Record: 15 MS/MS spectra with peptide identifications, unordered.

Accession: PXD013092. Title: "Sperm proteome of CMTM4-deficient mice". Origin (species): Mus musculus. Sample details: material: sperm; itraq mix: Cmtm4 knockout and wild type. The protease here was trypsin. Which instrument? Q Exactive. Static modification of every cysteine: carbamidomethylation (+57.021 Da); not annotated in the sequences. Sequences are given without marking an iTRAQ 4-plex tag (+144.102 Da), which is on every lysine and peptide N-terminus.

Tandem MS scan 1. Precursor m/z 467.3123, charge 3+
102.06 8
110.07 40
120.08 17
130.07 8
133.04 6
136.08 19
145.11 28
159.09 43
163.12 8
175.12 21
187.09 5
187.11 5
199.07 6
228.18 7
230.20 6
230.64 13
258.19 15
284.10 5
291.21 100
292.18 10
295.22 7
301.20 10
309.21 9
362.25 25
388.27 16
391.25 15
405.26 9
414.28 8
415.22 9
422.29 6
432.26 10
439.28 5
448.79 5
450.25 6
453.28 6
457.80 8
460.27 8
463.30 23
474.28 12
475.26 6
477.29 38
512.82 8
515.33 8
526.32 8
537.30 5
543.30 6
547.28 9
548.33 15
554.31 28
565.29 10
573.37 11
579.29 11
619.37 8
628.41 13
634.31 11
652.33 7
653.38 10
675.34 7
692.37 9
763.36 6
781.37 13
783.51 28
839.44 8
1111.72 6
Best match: SLKPLSVVLR
Reliability: 90%
Chemical formula: C59[13C]6H118N16[15N]2O15
Fragment annotation: 145.11 -> tag ion, 783.51 -> y7, 175.12 -> y1, 573.37 -> y5, 309.21 -> b3^2+, 414.28 -> b5^2+, 457.80 -> b6^2+, 448.79 -> b6-18^2+

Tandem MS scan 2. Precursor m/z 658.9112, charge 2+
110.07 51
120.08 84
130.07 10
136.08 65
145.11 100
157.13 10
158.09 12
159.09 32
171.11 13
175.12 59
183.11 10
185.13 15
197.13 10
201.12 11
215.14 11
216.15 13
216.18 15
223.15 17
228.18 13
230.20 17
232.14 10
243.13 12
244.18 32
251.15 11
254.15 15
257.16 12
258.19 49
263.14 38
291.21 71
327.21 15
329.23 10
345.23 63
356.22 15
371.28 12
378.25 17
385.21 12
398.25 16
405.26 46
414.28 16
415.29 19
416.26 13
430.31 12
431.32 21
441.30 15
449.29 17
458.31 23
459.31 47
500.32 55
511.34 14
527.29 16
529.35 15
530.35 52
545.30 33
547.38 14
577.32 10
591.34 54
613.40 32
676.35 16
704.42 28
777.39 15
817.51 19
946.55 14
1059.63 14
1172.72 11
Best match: LLELLWNK
Reliability: 99%
Chemical formula: C58[13C]6H105N13[15N]2O14
Fragment annotation: 145.11 -> tag ion, 291.21 -> y1, 500.32 -> b3, 591.34 -> y3, 258.19 -> b1, 405.26 -> y2, 159.09 -> imm(W), 613.40 -> b4, 704.42 -> y4, 817.51 -> y5, 230.20 -> a1, 527.29 -> internal LLWN, 356.22 -> internal LEL, 946.55 -> y6, 1059.63 -> y7, 371.28 -> b2

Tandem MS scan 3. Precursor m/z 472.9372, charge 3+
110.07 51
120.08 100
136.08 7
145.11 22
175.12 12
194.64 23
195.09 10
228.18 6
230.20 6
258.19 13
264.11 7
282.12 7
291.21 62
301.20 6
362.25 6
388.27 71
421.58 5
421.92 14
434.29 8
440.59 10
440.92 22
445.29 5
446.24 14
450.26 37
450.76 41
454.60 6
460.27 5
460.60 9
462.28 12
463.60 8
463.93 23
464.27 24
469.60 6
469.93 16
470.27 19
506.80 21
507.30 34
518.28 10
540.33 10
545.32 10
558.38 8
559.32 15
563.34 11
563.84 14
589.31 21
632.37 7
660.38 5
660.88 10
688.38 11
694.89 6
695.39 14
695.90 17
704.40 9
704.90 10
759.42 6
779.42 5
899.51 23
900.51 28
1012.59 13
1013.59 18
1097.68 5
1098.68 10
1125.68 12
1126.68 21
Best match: EMLAVAVLAAER
Reliability: 90%
Chemical formula: C59[13C]3H109N16[15N]O18S
Fragment annotation: 145.11 -> tag ion, 589.31 -> b4, 559.32 -> y5, 446.24 -> y4, 175.12 -> y1, 688.38 -> b5, 518.28 -> b3, 759.42 -> b6, 660.38 -> a5

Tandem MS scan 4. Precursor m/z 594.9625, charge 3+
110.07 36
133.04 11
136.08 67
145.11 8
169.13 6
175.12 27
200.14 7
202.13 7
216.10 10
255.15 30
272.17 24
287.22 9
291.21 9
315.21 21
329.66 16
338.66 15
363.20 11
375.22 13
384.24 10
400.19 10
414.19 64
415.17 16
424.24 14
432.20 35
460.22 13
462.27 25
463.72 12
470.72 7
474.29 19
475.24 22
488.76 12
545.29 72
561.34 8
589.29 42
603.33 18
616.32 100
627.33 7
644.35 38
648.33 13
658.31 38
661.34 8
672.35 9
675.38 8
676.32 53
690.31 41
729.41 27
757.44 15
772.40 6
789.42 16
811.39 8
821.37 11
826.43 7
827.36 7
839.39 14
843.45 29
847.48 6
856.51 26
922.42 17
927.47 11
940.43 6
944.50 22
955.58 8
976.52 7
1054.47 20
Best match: GICNSYTNLAICPR
Reliability: 99%
Chemical formula: C72[13C]3H123N22[15N]O23S2
Fragment annotation: 616.32 -> y5, 545.29 -> y4, 136.08 -> imm(Y), 676.32 -> b5, 589.29 -> b4, 658.31 -> b5-18, 432.20 -> y3, 255.15 -> y2-17, 843.45 -> y7, 729.41 -> y6, 175.12 -> y1, 272.17 -> y2, 944.50 -> y8, 475.24 -> b3, 315.21 -> b2, 1054.47 -> b8, 922.42 -> b7-18, 415.17 -> y3-17, 839.39 -> b6, 648.33 -> a5, 133.04 -> imm(C(cam)), 821.37 -> b6-18, 927.47 -> y8-17, 216.10 -> internal TN, 287.22 -> a2, 811.39 -> a6, 145.11 -> tag ion, 826.43 -> y7-17, 202.13 -> b1, 940.43 -> b7

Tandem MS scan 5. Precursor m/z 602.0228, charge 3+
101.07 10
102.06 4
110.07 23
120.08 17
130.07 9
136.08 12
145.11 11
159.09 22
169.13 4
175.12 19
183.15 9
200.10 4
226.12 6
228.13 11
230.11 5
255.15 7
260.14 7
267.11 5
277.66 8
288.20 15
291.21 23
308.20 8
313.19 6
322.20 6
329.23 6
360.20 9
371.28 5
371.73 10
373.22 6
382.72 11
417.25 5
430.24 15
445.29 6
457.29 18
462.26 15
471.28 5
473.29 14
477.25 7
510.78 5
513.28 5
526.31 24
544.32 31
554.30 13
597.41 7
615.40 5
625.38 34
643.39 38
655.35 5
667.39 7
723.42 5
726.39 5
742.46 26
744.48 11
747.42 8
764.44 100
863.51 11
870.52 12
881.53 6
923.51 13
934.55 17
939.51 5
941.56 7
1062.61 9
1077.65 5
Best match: ALQSVVQAVPLHELR
Reliability: 99%
Chemical formula: C78[13C]3H138N23[15N]O22
Fragment annotation: 764.44 -> y6, 643.39 -> b5, 625.38 -> b5-18, 544.32 -> b4, 742.46 -> b6, 526.31 -> b4-18, 110.07 -> imm(H), 175.12 -> y1, 457.29 -> b3, 934.55 -> y8, 288.20 -> y2, 554.30 -> y4, 870.52 -> b7, 382.72 -> y6^2+, 228.13 -> internal VQ, 863.51 -> y7, 145.11 -> tag ion, 101.07 -> imm(Q), 1062.61 -> y9, 277.66 -> y4^2+, 747.42 -> y6-17, 667.39 -> y5, 477.25 -> internal PLHE, 941.56 -> b8, 329.23 -> b2, 417.25 -> y3, 267.11 -> internal HE, 200.10 -> internal QA, 102.06 -> imm(E)

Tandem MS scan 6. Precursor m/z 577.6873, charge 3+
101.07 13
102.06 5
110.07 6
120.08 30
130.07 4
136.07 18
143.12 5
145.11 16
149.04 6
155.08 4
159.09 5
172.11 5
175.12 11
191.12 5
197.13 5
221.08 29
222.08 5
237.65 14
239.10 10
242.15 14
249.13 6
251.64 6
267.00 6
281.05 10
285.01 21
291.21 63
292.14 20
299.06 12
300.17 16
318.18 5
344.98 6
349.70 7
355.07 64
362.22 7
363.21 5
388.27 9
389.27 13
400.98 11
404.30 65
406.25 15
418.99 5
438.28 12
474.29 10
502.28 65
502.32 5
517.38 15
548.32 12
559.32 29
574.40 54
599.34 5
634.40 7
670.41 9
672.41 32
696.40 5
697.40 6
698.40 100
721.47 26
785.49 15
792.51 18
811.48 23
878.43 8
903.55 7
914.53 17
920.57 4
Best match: M(+15.99)PIPVIQAFGILK
Reliability: 99%
Chemical formula: C77[13C]6H139N17[15N]2O18S
Fragment annotation: 698.40 -> b5, 502.28 -> b3, 404.30 -> y2, 291.21 -> y1, 574.40 -> y4, 120.08 -> imm(F), 721.47 -> y5, 811.48 -> b6, 292.14 -> b1, 792.51 -> y6, 145.11 -> tag ion, 517.38 -> y3, 242.15 -> internal IQ, 101.07 -> imm(Q), 438.28 -> b3-64, 474.29 -> a3, 670.41 -> a5, 634.40 -> b5-64, 903.55 -> y7-17, 197.13 -> internal PV, 318.18 -> internal FGI, 599.34 -> b4, 920.57 -> y7

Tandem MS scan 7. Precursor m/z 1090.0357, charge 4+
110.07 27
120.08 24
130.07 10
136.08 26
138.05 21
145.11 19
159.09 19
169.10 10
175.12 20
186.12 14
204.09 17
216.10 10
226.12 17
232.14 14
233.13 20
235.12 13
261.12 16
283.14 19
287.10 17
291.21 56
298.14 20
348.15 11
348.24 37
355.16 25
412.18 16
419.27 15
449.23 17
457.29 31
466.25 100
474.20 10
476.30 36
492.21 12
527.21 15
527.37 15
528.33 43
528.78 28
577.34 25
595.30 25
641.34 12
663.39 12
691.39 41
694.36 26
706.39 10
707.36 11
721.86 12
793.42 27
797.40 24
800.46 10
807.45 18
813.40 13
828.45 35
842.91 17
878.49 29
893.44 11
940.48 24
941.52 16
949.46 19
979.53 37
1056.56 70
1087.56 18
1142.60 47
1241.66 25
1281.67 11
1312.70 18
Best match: ALQAYHLDPQCWGVNVQPYSGSPANFAVYTALVEPHGR
Reliability: 99%
Chemical formula: C195[13C]3H290N53[15N]O56S
Fragment annotation: 466.25 -> y4, 1056.56 -> b8, 1142.60 -> y10, 528.33 -> b4, 691.39 -> b5, 979.53 -> y9, 828.45 -> b6, 457.29 -> b3, 878.49 -> y8, 528.78 -> b8^2+, 110.07 -> imm(H), 136.08 -> imm(Y), 694.36 -> y6, 595.30 -> y5, 1241.66 -> y11, 120.08 -> imm(F), 233.13 -> internal PY-28, 175.12 -> y1, 145.11 -> tag ion, 949.46 -> b15^2+, 159.09 -> imm(W), 283.14 -> internal PAN, 1312.70 -> y12, 807.45 -> y7, 226.12 -> internal PQ, 449.23 -> y4-17, 842.91 -> b13^2+, 941.52 -> b7, 261.12 -> internal PY, 232.14 -> y2, 235.12 -> internal PH, 663.39 -> a5, 492.21 -> internal PYSGS, 641.34 -> b10^2+, 1281.67 -> b10, 348.15 -> internal PYS, 800.46 -> a6, 169.10 -> internal PA

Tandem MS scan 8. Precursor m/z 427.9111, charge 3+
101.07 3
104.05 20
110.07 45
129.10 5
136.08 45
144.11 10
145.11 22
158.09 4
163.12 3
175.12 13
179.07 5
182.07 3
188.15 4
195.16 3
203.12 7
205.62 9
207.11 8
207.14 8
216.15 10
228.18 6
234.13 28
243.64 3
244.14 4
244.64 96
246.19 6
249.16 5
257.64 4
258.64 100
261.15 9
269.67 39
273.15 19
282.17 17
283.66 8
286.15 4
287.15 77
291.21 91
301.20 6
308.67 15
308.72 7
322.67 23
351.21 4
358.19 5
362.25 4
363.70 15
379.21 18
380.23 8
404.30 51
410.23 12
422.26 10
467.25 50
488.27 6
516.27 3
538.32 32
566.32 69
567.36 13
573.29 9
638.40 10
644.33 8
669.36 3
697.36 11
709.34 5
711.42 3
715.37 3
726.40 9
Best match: AYHGAAYLK
Reliability: 99%
Chemical formula: C55[13C]6H92N14[15N]2O14
Fragment annotation: 258.64 -> b3^2+, 291.21 -> y1, 287.15 -> b4^2+, 404.30 -> y2, 110.07 -> imm(H), 136.08 -> imm(Y), 322.67 -> b5^2+, 145.11 -> tag ion, 379.21 -> b2, 567.36 -> y3, 697.36 -> b6-18, 216.15 -> b1, 638.40 -> y4, 573.29 -> b4, 644.33 -> b5, 488.27 -> a3, 358.19 -> b6^2+, 351.21 -> a2, 188.15 -> a1, 516.27 -> b3, 715.37 -> b6

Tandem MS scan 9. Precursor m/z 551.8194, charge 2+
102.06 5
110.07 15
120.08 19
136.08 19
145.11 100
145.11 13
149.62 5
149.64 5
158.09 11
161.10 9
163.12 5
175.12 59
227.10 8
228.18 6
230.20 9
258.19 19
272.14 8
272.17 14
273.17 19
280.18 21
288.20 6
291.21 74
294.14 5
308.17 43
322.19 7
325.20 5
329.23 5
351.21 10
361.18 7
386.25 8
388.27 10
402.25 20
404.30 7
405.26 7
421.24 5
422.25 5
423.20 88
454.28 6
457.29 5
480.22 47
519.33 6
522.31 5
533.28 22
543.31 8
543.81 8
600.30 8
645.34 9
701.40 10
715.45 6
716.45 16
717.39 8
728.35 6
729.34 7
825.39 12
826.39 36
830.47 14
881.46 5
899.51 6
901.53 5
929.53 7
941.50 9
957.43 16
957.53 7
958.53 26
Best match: QLSLDINR
Reliability: 95%
Chemical formula: C44[13C]3H83N14[15N]O15
Fragment annotation: 145.11 -> tag ion, 175.12 -> y1, 402.25 -> y3, 273.17 -> b1, 830.47 -> y7, 158.09 -> y1-17, 701.40 -> b5, 272.14 -> y2-17, 386.25 -> b2, 543.81 -> p-17^2+ isotope, 543.31 -> p-17^2+, 717.39 -> y6

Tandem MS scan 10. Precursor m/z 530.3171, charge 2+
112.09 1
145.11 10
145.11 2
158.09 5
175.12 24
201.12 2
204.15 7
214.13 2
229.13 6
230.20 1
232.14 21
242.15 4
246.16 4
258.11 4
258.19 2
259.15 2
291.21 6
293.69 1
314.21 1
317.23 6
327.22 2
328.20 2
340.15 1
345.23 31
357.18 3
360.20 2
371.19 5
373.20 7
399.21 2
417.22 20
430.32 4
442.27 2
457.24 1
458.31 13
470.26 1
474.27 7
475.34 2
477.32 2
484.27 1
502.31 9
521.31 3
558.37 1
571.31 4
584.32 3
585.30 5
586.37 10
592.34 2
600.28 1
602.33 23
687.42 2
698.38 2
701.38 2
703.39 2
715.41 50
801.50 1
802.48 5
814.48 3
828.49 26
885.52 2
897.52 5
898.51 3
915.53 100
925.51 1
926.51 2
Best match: SIIQEVAR
Reliability: 99%
Chemical formula: C43[13C]3H82N13[15N]O14
Fragment annotation: 715.41 -> b5, 345.23 -> b2, 828.49 -> y7, 175.12 -> y1, 602.33 -> y5, 232.14 -> b1, 458.31 -> b3, 145.11 -> tag ion, 586.37 -> b4, 474.27 -> y4, 204.15 -> a1, 229.13 -> y2-17, 317.23 -> a2, 585.30 -> y5-17, 158.09 -> y1-17, 371.19 -> internal IQE, 246.16 -> y2, 258.11 -> internal QE, 430.32 -> a3, 242.15 -> internal IQ, 521.31 -> p-18^2+, 814.48 -> b6, 584.32 -> y5-18, 357.18 -> internal QEV, 885.52 -> b7, 328.20 -> y3-17, 327.22 -> b2-18, 698.38 -> b5-17, 687.42 -> a5, 112.09 -> imm(R-17), 457.24 -> y4-17, 484.27 -> internal IIQE, 470.26 -> internal IQEV, 558.37 -> a4

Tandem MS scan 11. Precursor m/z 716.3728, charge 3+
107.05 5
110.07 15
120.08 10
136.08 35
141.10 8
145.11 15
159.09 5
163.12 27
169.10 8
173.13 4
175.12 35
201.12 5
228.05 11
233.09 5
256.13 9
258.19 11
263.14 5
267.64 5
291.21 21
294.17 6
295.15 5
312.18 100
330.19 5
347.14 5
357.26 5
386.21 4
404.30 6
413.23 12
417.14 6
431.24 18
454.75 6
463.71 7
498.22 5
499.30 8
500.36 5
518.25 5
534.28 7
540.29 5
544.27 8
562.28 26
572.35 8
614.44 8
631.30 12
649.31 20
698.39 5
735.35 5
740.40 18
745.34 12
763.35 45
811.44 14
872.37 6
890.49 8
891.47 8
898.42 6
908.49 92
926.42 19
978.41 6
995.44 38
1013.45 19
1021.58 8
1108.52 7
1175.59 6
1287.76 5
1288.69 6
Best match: ANTMSNYSLLPASLLDHR
Reliability: 99%
Chemical formula: C90[13C]3H151N26[15N]O29S
Fragment annotation: 312.18 -> y2, 908.49 -> y8, 763.35 -> b6, 995.44 -> b8-18, 175.12 -> y1, 136.08 -> imm(Y), 562.28 -> b4, 649.31 -> b5, 1013.45 -> b8, 926.42 -> b7, 431.24 -> b3, 740.40 -> y6, 145.11 -> tag ion, 110.07 -> imm(H), 811.44 -> y7, 745.34 -> b6-18, 631.30 -> b5-18, 413.23 -> b3-18, 256.13 -> internal PAS, 891.47 -> y8-17, 544.27 -> b4-18, 169.10 -> internal PA, 890.49 -> y8-18, 1021.58 -> y9, 141.10 -> internal PA-28, 1108.52 -> b9-18, 534.28 -> a4, 294.17 -> y2-18, 454.75 -> y8^2+, 898.42 -> a7, 540.29 -> y4, 330.19 -> b2, 295.15 -> y2-17, 201.12 -> internal SL, 347.14 -> internal NTM, 173.13 -> internal SL-28

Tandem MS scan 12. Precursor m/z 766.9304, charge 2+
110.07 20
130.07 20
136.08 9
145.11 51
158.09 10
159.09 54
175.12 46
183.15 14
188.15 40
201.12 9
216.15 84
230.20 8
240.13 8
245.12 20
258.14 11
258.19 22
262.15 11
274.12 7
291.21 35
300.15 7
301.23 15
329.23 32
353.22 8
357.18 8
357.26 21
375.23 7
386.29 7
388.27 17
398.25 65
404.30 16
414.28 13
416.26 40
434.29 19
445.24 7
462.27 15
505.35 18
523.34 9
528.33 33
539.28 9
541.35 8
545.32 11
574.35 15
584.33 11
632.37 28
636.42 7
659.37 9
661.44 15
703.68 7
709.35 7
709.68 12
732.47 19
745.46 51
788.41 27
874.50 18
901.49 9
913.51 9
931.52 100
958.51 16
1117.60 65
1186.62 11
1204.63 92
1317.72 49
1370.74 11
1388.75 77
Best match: ALSWGELGISLSR
Reliability: 99%
Chemical formula: C66[13C]3H113N18[15N]O20
Fragment annotation: 931.52 -> y9, 1204.63 -> y11, 216.15 -> b1, 398.25 -> b3-18, 1117.60 -> y10, 159.09 -> imm(W), 745.46 -> y7, 145.11 -> tag ion, 1317.72 -> y12, 175.12 -> y1, 416.26 -> b3, 188.15 -> a1, 329.23 -> b2, 632.37 -> y6, 788.41 -> b6, 245.12 -> y2-17, 874.50 -> y8, 388.27 -> a3, 958.51 -> b8, 301.23 -> a2, 462.27 -> y4, 258.14 -> internal GIS, 262.15 -> y2, 1186.62 -> y11-18, 584.33 -> b4-18, 158.09 -> y1-17, 913.51 -> y9-18, 659.37 -> b5, 901.49 -> b7, 201.12 -> internal LS, 240.13 -> internal GIS-18, 357.18 -> internal GELG, 274.12 -> internal SW, 300.15 -> internal GEL, 445.24 -> y4-17, 375.23 -> y3

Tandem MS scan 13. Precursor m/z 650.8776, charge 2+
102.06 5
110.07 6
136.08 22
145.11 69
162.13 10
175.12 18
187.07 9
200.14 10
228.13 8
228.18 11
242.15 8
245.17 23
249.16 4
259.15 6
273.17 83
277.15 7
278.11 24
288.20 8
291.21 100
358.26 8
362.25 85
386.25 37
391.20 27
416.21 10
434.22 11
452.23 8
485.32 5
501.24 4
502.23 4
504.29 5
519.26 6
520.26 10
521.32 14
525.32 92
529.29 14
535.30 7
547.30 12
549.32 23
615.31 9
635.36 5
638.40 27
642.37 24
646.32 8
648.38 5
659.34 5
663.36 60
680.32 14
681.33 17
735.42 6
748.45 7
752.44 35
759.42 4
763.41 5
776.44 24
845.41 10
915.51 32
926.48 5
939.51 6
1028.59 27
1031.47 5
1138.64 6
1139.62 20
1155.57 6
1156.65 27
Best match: QLYNIYAK
Reliability: 99%
Chemical formula: C56[13C]6H97N13[15N]2O15
Fragment annotation: 291.21 -> y1, 525.32 -> y3, 362.25 -> y2, 273.17 -> b1, 145.11 -> tag ion, 663.36 -> b4, 386.25 -> b2, 752.44 -> y5, 915.51 -> y6, 391.20 -> internal LYN, 638.40 -> y4, 1028.59 -> y7, 776.44 -> b5, 642.37 -> p-17^2+, 278.11 -> internal YN, 245.17 -> a1, 549.32 -> b3, 136.08 -> imm(Y), 521.32 -> a3, 200.14 -> internal NI-28, 228.13 -> internal NI, 358.26 -> a2, 277.15 -> internal LY, 748.45 -> a5, 939.51 -> b6, 735.42 -> y5-17, 635.36 -> a4, 759.42 -> b5-17, 249.16 -> internal LY-28

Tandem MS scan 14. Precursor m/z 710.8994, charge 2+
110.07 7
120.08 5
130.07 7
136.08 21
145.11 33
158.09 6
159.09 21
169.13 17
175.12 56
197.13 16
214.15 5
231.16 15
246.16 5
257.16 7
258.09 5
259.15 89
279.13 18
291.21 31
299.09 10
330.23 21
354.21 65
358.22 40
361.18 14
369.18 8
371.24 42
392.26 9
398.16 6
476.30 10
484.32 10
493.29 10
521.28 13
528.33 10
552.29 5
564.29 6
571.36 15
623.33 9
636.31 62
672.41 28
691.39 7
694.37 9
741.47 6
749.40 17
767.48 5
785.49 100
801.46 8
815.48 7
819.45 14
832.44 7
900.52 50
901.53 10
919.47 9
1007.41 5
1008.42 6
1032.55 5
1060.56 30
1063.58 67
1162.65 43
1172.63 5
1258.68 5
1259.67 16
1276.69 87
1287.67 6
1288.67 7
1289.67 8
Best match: NVYDLTSIPVR
Reliability: 99%
Chemical formula: C61[13C]3H105N16[15N]O19
Fragment annotation: 785.49 -> y7, 259.15 -> b1, 1063.58 -> y9, 354.21 -> y3-17, 636.31 -> b4, 175.12 -> y1, 900.52 -> y8, 1162.65 -> y10, 371.24 -> y3, 358.22 -> b2, 145.11 -> tag ion, 672.41 -> y6, 136.08 -> imm(Y), 330.23 -> a2, 169.13 -> internal PV-28, 749.40 -> b5, 197.13 -> internal PV, 231.16 -> a1, 571.36 -> y5, 521.28 -> b3, 484.32 -> y4, 493.29 -> a3, 919.47 -> b7-18, 832.44 -> b6-18, 257.16 -> y2-17, 158.09 -> y1-17, 767.48 -> y7-18, 1032.55 -> b8-18

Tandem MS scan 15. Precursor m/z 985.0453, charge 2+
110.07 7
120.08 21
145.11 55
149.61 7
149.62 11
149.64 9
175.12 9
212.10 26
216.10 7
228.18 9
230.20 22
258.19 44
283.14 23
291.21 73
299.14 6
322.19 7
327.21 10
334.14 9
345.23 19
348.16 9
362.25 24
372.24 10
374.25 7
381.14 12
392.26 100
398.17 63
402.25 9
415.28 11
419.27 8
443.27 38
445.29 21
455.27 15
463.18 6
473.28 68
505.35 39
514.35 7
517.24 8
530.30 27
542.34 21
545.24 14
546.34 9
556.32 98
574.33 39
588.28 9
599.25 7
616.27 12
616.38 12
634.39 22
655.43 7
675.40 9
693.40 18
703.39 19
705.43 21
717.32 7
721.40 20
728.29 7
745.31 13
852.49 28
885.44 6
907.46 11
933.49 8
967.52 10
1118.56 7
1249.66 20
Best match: LGGAVLSFSEATSSVQK
Reliability: 90%
Chemical formula: C81[13C]6H145N21[15N]2O28
Fragment annotation: 291.21 -> y1, 145.11 -> tag ion, 258.19 -> b1, 443.27 -> b4, 230.20 -> a1, 120.08 -> imm(F), 542.34 -> b5, 415.28 -> a4, 372.24 -> b3, 402.25 -> y2-17, 419.27 -> y2, 655.43 -> b6, 514.35 -> a5